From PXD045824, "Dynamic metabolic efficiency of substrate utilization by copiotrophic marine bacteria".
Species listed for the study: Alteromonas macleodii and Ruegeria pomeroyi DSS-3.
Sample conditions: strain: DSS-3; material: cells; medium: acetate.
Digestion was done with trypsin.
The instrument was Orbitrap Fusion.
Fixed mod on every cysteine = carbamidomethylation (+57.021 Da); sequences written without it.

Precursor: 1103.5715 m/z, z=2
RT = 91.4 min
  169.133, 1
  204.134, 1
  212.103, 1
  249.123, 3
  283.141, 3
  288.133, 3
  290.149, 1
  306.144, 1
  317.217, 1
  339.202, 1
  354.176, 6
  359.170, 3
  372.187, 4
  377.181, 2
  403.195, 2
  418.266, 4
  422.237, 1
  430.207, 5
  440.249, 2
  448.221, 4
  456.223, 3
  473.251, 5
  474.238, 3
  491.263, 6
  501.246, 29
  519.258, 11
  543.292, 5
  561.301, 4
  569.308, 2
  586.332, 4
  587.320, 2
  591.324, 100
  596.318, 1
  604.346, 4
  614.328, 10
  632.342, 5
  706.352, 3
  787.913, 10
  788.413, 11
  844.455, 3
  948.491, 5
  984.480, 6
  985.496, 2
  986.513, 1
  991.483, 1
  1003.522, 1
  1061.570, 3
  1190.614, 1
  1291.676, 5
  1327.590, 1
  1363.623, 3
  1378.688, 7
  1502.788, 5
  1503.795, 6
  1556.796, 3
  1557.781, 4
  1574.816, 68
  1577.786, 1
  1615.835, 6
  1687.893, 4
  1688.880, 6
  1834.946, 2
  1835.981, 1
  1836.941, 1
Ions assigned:
  591.324 y5
  1574.816 y15
  501.246 b6-18
  519.258 b6
  788.413 y15(2+) isotope
  787.913 y15(2+)
  614.328 b7-18
  1378.688 y13
  354.176 b5-18
  1615.835 b17
  491.263 a6
  632.342 b7
  948.491 y9
  1291.676 y12
  372.187 b5
  604.346 a7
  1687.893 y16
  1557.781 y15-17
  844.455 y16(2+)
  706.352 y6
  1061.570 y10
  288.133 internal-GTF-18
  249.123 internal-TF
  1556.796 y15-18
  1834.946 y17
  377.181 internal-AGTF
  1190.614 y11
  306.144 internal-GTF
Top candidate: AAAGTFIPVSTELGGKDPGYVR
Match confidence: fairly high
Formula: C99H156N26O31; Theoretical neutral mass: 2205.1430 Da; Precursor error: -6.6 ppm; Explained intensity: 77%; Bonds covered: 10 of 21; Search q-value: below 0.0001; Source protein: Aldehyde dehydrogenase, putative (SPO2608, Q5LQ87); Organism: Ruegeria pomeroyi; Observed mass: 2205.128 Da; Order taken from the database: A1-T5, P8-V9, G14-K16, P18-R22